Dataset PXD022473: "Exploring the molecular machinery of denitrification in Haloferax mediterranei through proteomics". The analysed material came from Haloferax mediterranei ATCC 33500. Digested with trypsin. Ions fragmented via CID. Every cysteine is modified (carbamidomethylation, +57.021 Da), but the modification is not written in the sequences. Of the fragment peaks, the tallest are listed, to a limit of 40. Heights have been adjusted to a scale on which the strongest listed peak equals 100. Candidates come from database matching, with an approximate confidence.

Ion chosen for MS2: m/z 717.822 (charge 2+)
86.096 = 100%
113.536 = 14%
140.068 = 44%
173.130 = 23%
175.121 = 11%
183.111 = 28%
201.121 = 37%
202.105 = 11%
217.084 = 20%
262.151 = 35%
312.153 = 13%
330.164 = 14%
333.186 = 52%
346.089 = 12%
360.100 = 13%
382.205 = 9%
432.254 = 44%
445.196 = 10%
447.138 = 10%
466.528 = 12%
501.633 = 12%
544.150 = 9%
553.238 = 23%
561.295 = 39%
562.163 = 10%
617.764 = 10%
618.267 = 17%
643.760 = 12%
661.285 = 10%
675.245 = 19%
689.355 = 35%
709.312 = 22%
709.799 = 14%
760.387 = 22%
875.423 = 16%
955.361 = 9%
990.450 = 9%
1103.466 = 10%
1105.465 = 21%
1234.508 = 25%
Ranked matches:
1) LSEDDDAQEVASR | confident
PTMs: none
Chemical formula: C56H91N17O27
Theoretical neutral mass: 1433.6270 Da
Bonds covered: 12 of 12
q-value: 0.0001
From protein: Large ribosomal subunit protein uL23 (rplW, I3R7Q7)
Protein positions: 67-79
Precursor neutral mass: 1433.629 Da
Order not shown by the fragments: none
Marked peaks:
86.096: immonium L/I
333.186: y3
432.254: y4
561.295: y5
201.121: b2
689.355: y6
262.151: y2
183.111: b2-H2O
1234.508: y11
173.130: a2
553.238: y10++
709.312: precursor-NH3++
760.387: y7
1105.465: y10
675.245: b6
875.423: y8
330.164: b3
360.100: int EDD
312.153: b3-H2O
346.089: int DDD
175.121: y1
661.285: y12++
617.764: y11++
445.196: b4
990.450: y9